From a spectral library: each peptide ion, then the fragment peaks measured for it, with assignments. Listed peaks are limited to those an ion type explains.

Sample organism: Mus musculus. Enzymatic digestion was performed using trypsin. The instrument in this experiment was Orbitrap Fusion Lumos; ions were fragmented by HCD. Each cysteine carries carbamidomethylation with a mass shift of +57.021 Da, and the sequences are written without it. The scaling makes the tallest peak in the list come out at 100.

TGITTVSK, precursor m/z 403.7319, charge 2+
234.14   100 [y2]
535.31   86 [y5]
147.11   83 [y1]
129.10   46 [y1-H2O]
130.09   39 [y1-NH3]
434.26   36 [y4]
333.21   35 [y3]
159.08   34 [b2]
705.41   29 [y7]
344.20   28 [y7-H2O++]
131.08   21 [a2]
355.20   20 [b4-H2O]
216.13   20 [y2-H2O]
648.39   18 [y6]
Posterior probability: 0.99